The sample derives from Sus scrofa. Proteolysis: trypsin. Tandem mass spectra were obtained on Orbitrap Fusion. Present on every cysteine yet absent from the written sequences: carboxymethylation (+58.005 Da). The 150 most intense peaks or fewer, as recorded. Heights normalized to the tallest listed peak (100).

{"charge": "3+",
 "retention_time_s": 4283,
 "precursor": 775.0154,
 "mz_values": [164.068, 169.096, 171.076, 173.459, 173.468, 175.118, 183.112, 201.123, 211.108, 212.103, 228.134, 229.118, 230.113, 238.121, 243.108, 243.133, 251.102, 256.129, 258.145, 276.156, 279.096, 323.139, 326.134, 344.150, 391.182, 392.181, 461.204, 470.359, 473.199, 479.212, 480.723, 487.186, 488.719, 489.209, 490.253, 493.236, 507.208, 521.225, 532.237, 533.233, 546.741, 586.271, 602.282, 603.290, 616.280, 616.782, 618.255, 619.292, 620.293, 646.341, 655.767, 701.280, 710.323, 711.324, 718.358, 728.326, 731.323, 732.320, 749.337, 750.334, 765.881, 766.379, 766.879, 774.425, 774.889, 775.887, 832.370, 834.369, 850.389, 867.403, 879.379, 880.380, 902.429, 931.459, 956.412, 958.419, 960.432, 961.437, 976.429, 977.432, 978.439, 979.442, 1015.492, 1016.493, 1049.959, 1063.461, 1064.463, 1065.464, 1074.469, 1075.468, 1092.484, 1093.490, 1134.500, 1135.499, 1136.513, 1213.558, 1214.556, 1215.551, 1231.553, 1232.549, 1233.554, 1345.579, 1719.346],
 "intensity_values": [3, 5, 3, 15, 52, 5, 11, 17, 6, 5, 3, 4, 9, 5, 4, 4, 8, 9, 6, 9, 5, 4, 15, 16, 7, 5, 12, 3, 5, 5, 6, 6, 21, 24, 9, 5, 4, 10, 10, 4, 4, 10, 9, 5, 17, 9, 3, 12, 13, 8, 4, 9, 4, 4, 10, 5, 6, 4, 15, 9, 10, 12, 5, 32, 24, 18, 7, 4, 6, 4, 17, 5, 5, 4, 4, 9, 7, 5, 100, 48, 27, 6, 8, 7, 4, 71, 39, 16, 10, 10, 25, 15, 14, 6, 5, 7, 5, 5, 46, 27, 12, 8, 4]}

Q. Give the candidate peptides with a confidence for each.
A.
1) EVDYLETQNPASPCVEVDEK (99%)

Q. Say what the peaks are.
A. 976.429: y8, 1063.461: y9, 977.432: y8 M+1, 1231.553: y11, 1064.463: y9 M+1, 978.439: y8 M+2, 1232.549: y11 M+1, 1092.484: b9, 488.719: y8(2+), 616.280: y11(2+), 201.123: a2, 879.379: y7, 344.150: b3, 1065.464: y9 M+2, 749.337: b6, 1093.490: b9 M+1, 326.134: b3-H2O, 1134.500: y10, 620.293: b5, 619.292: y5, 1233.554: y11 M+2, 1074.469: b9-H2O, 532.237: y9(2+), 718.358: y6, 1075.468: b9-H2O M+1, 521.225: int. DYLE, 701.280: int. PCVEVD, 276.156: y2, 616.782: y11(2+) M+1, 750.334: b6 M+1, 256.129: int. PAS, 490.253: y4, 230.113: int. TQ, 602.282: b5-H2O, 958.419: y8-H2O, 1345.579: y12, 251.102: int. DY-CO, 960.432: b8-H2O, 391.182: y3, 832.370: b7-H2O, 979.442: y8 M+3, 211.108: b2-H2O, 258.145: y2-H2O, 731.323: b6-H2O, 850.389: b7, 487.186: int. PCVE, 1135.499: y10 M+1, 169.096: int. PA, 728.326: y13-H2O(2+), 603.290: b5-H2O M+1, 212.103: int. NP, 479.212: a4, 392.181: int. DYL, 961.437: b8-H2O M+1, 880.380: y7 M+1, 279.096: int. DY, 238.121: int. PAS-H2O, 473.199: int. ETQN, 507.208: b4, 243.108: int. QN, 243.133: int. LE, 229.118: b2, 732.320: b6-H2O M+1

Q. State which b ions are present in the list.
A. b2, b3, b4, b5, b6, b7 and b9.

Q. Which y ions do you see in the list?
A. y2, y3, y4, y5, y6, y7, y8, y9, y10, y11 and y12.